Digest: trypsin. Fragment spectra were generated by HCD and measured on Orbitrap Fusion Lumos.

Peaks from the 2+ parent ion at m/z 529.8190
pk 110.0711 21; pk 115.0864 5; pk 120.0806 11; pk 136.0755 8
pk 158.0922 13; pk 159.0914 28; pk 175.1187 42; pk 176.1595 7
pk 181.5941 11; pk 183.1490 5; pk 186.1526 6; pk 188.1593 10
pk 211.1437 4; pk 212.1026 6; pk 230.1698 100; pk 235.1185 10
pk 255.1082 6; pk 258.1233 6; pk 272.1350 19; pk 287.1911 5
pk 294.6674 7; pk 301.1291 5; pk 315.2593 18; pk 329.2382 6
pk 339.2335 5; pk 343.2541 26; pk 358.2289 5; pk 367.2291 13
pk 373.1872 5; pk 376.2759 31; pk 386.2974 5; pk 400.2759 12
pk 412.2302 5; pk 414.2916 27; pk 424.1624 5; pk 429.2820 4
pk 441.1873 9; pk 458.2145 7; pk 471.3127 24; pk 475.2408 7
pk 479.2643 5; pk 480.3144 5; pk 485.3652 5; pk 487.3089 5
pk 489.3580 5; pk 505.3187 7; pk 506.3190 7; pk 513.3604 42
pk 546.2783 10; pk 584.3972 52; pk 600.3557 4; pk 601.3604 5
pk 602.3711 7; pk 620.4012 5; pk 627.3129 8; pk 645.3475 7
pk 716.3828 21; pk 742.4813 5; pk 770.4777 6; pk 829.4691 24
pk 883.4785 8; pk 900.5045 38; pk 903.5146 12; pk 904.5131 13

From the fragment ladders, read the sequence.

Precursor m/z 529.8190 at 2+ works out to 1057.623 Da neutral mass.

y series from the C-terminal end, starting value H2O + H+ (19.018):
y1 175.1187: +156.1009 = R
y3 475.2408: +300.1221 = a mass that would fit H + Y, or N + W
y4 546.2783: +71.0375 = A
y5 645.3475: +99.0692 = V
y6 716.3828: +71.0353 = A
Delta mass, final y ion to intact peptide (MH+): 342.25 = L/I with the terminal +229.16

Beginning at a proton (1.007), read the b ions from the N-terminus:
b1 343.2541: +342.2468 = L/I with the terminal +229.16
b2 414.2916: +71.0375 = A
b3 513.3604: +99.0688 = V
b4 584.3972: +71.0368 = A
b5 770.4777: +186.0805 = W
Last b ion to MH+ minus water: 270.14 = a mass that would fit N + R

The complement of y 175.1187 lies 114.04 from b 770.4777: N

The peptide in the match is (tmt)-LAVAWNR, at 1057.624 Da by calculation. Note that the steps do not separate L from I.

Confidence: 99%
Peaks accounted for: 158.0922 -> y1-17; 159.0914 -> imm(W); 175.1187 -> y1; 230.1698 -> intact tag; 272.1350 -> y2-17; 315.2593 -> a1; 343.2541 -> b1; 386.2974 -> a2; 414.2916 -> b2; 458.2145 -> y3-17; 475.2408 -> y3; 485.3652 -> a3; 513.3604 -> b3; 546.2783 -> y4; 584.3972 -> b4; 645.3475 -> y5; 716.3828 -> y6; 742.4813 -> a5; 770.4777 -> b5